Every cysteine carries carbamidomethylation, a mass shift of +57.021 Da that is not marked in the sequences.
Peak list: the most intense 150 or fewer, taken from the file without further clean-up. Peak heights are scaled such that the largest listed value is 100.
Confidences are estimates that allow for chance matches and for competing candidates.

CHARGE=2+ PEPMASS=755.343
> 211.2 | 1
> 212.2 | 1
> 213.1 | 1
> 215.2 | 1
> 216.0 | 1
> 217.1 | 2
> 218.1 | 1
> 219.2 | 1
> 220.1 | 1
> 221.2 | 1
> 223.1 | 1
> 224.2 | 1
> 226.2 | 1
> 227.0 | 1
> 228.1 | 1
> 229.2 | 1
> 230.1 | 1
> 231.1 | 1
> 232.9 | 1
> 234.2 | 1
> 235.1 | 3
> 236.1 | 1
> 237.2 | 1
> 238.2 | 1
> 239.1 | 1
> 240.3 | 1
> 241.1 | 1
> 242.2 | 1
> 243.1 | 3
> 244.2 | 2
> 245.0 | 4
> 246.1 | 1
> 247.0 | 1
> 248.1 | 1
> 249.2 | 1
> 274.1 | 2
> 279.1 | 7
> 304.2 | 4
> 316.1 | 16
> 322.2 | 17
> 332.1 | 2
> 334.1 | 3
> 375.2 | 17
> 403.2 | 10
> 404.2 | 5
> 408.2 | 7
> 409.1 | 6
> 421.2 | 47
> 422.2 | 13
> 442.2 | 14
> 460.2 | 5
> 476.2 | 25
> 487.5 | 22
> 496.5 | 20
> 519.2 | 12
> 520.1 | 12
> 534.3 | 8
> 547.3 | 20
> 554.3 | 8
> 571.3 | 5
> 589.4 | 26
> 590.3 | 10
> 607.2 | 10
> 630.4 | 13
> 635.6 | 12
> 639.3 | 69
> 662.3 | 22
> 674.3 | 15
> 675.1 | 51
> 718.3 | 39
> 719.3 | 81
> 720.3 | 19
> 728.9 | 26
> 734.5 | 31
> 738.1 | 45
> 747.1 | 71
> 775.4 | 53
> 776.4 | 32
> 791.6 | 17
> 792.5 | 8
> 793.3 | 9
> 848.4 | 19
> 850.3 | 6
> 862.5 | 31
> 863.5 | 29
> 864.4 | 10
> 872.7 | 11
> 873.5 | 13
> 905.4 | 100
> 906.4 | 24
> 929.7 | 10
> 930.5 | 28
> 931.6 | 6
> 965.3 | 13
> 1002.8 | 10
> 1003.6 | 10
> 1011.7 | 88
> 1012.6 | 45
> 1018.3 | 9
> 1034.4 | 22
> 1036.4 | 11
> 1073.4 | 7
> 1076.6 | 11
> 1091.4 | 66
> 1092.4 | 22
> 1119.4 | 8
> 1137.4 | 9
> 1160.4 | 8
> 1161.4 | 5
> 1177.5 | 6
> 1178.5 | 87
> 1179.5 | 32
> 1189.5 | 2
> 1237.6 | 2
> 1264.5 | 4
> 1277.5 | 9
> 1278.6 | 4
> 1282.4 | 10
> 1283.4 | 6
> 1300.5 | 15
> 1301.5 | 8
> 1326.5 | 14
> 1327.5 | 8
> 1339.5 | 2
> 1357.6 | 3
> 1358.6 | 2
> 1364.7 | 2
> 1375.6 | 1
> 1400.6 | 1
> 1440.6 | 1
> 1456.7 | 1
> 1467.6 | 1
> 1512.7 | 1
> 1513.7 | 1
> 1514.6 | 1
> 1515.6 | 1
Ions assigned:
- 235.1: b2+ +FS
- 334.1: b3+ +V
- 421.2: b4+ +S
- 607.2: b6+ +GE
- 793.3: b8+ +GE
- 850.3: b9+ +G
- 965.3: b10+ +D
- 1036.4: b11+ +A
- 1137.4: b12+ +T
- 1300.5: b13+ +Y
- 1357.6: b14+ +G
- 217.1: b2-H2O+
- 316.1: b3-H2O+
- 403.2: b4-H2O+
- 460.2: b5-H2O+
- 775.4: b8-H2O+
- 1018.3: b11-H2O+
- 1119.4: b12-H2O+
- 1282.4: b13-H2O+
- 1339.5: b14-H2O+
- 422.2: b4+ 13C
- 776.4: b8-H2O+ 13C
- 1283.4: b13-H2O+ 13C
- 1301.5: b13+ 13C
- 1358.6: b14+ 13C
Candidates:
1. FSVSGEGEGDATYGK[Label:13C(6)]	90%
Mods: a heavy SILAC label on K15 | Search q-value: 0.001 | From protein: Green fluorescent protein (GFP, P42212) | Location: 27-41 | Neutral mass: 1508.671 Da

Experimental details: Taxon: Homo sapiens. The sample: strain: 293T; material: cell lysate; extract: streptavidin affinity purification. Protease: trypsin. The instrument in this experiment was LTQ Orbitrap Velos. Expect fragment mass errors of up to 0.5 m/z.